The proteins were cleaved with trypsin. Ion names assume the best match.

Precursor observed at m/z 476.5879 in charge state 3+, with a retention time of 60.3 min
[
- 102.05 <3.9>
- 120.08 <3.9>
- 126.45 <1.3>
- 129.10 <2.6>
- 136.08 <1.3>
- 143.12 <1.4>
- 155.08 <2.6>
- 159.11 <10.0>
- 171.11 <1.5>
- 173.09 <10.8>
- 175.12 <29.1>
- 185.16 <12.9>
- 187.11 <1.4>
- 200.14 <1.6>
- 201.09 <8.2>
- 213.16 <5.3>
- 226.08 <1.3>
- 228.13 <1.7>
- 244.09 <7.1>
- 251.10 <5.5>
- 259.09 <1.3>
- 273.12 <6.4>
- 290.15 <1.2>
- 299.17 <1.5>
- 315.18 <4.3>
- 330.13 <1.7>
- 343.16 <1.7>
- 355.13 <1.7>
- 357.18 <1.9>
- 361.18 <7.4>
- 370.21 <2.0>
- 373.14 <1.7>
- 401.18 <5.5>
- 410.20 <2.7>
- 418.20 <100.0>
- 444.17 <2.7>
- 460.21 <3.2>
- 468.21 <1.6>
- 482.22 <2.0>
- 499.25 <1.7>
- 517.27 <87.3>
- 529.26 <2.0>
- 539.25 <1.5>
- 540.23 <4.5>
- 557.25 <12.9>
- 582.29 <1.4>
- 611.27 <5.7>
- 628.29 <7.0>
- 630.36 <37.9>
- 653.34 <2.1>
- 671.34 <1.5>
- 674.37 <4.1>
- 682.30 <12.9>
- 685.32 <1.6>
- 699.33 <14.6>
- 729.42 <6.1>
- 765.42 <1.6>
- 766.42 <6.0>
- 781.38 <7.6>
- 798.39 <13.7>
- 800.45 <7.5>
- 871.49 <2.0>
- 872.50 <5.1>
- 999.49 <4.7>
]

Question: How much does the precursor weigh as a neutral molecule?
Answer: A neutral mass of 1426.742 Da follows from (m/z − 1.00728) × 3.

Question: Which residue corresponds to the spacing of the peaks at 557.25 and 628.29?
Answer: The distance between the peaks is 71.04, which fits the residue mass of alanine (A), 71.04.

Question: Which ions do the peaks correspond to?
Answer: {"175.12": "y1+", "290.15": "y2+", "361.18": "y3+", "418.20": "y4+", "517.27": "y5+", "630.36": "y6+", "729.42": "y7+", "800.45": "y8+", "871.49": "y9+", "201.09": "b2+", "330.13": "b3+", "444.17": "b4+", "557.25": "b5+", "628.29": "b6+", "699.33": "b7+", "798.39": "b8+", "273.12": "y2-NH3+", "401.18": "y4-NH3+", "539.25": "b5-H2O+", "540.23": "b5-NH3+", "611.27": "b6-NH3+", "682.30": "b7-NH3+", "781.38": "b8-NH3+", "173.09": "a2+", "529.26": "a5+", "671.34": "a7+", "143.12": "internal-AV-CO", "171.11": "internal-AV", "185.16": "internal-VI-CO", "200.14": "internal-NI-CO", "213.16": "internal-VI", "226.08": "internal-EN-H2O", "228.13": "internal-NI", "244.09": "internal-EN", "259.09": "internal-EE", "299.17": "internal-NIA", "343.16": "internal-VGAD", "355.13": "internal-EEN-H2O", "357.18": "internal-ENI", "370.21": "internal-NIAA", "373.14": "internal-EEN", "102.05": "immonium E"}

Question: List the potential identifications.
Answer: AEENIAAVIVGADR
Confidence in the match: 99%

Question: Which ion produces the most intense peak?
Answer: The ion at m/z 418.20 is y4+, corresponding to the last 4 residues (GADR), charge 1+.

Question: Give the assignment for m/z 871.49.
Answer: m/z 871.49 represents y9+, namely the last 9 residues (AAVIVGADR), charge 1+.

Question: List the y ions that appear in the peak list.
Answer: y1, y2, y3, y4, y5, y6, y7, y8 and y9.

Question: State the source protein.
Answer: Methylthioribose-1-phosphate isomerase (MRI1, A0A8S9A081), residues 246 to 259.